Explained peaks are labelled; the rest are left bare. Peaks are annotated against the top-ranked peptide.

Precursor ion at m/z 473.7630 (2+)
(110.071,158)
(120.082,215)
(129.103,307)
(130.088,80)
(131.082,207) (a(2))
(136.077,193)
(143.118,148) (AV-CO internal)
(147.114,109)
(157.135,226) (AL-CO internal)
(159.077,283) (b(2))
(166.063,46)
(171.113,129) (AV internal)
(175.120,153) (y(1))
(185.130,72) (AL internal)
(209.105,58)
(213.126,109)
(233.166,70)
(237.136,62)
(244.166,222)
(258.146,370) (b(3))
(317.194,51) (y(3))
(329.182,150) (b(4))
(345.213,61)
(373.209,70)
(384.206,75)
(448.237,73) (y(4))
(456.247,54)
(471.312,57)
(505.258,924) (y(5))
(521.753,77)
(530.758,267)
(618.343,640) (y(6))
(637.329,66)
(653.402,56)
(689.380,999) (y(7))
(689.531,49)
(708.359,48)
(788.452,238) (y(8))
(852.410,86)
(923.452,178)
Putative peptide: SAVALGMAAR
P(correct): 0.99
PTMs: none
Elemental formula: C39H71N13O12S
Calculated monoisotopic mass: 945.5066 Da
Precursor error: +5.1 ppm
Matched intensity: 63%
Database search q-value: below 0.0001
Measured neutral mass: 945.511 Da
Order taken from the database: S1-A2
Apparently also in the isolation window: LFVHAGSAYETPK, 3+, precursor 473.92. Ions: y(1) at 147.11; y(2) at 244.17; y(3) at 345.21; y(6) at 708.36; y(8) at 852.41; y(9) at 923.45

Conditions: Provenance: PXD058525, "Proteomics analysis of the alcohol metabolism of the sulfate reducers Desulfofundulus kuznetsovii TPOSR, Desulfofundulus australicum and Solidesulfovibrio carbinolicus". Conditions of this sample: material: cells; genotype: wild type; treatment: electron donor: methanol; dose: 20 mM; medium: sulfate basal medium with cobalt and vitamin B12; time: mid-exponential phase. The proteins underwent trypsin digestion. Instrument and fragmentation method: Orbitrap Exploris 480, HCD.